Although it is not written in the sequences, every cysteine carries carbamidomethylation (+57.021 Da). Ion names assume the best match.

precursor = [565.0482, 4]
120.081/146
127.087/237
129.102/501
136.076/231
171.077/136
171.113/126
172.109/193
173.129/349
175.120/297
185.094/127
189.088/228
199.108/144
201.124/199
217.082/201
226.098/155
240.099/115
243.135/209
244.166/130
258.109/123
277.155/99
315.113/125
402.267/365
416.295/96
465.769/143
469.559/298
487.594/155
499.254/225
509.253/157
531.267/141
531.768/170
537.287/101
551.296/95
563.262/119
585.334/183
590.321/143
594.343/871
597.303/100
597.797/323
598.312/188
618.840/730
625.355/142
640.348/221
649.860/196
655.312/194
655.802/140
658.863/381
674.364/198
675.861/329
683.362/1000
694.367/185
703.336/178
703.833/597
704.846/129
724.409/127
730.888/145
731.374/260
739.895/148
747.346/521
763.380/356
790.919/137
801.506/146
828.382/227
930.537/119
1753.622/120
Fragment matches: {"175.120": "y1 +R", "416.295": "y3 +KI", "801.506": "y6 +QEK", "930.537": "y7 +E", "465.769": "y7²⁺", "594.343": "y10²⁺ +GSL", "658.863": "y11²⁺ +E", "243.135": "b2 +LE", "499.254": "b4 +QQ", "598.312": "b5 +V", "828.382": "b7 +DD", "585.334": "y10-H2O²⁺", "649.860": "y11-H2O²⁺"}
Suggested sequence: LEQQVDDLEGSLEQEKKIR [50%]; alternatively LEQQVDDLEGSLEQEKKLR [50%]

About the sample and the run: The study's record names Anolis carolinensis and Pogona vitticeps. The study tests whether genes linked to claws (hair keratin homologs and epidermal differentiation complex genes EDYM1 and EDCCs) are expressed as proteins in lizard claws. Claws or claw-bearing toes and skin of the green anole and bearded dragon were compared by shotgun proteomics. The proteins had been digested by trypsin. Fragmentation by HCD; spectra measured on Orbitrap Exploris 480.